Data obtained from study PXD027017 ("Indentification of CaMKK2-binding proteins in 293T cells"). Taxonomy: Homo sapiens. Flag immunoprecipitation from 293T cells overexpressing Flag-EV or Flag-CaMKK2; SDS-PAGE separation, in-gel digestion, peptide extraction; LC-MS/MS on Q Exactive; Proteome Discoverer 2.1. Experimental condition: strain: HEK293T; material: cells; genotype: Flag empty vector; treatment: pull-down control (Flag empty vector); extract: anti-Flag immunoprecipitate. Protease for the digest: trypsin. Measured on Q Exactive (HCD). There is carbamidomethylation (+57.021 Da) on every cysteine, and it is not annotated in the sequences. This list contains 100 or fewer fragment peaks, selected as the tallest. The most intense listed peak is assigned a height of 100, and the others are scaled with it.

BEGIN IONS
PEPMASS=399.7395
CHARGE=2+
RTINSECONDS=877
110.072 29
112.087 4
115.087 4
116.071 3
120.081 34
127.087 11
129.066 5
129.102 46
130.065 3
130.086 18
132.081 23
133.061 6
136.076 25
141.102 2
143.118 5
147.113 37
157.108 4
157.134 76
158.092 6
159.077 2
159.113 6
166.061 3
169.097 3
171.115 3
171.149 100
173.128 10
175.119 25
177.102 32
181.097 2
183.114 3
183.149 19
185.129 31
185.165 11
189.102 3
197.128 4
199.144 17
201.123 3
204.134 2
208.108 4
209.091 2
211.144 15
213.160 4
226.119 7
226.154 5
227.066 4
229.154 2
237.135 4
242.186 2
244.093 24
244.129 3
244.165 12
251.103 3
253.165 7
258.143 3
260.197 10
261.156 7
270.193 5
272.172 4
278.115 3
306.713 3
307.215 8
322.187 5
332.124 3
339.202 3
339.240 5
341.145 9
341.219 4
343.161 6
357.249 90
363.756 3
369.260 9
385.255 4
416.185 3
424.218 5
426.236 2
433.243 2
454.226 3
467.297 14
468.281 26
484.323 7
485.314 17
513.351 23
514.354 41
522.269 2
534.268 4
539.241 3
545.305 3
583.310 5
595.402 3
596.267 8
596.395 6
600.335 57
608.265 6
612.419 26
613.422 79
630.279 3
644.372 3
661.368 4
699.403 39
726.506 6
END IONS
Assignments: 147.113 y1; 260.197 y2; 357.249 y3; 600.335 y5; 699.403 y6; 199.144 b2; 129.102 y1-H2O; 130.086 y1-NH3; 242.186 y2-H2O; 339.240 y3-H2O; 467.297 y4-H2O; 468.281 y4-NH3; 583.310 y5-NH3; 424.218 b4-H2O; 171.149 a2; 339.202 QPL internal; 341.145 DQP internal; 343.161 VDQ internal; 454.226 DQPL internal
Possible sequences:
#1 VVDQPLK, firm
Monoisotopic mass: 797.4647 Da
Intensity explained: 38%
Bonds covered: 5 of 6
Measured neutral mass: 797.464 Da
Stretches of unproven order: D3-Q4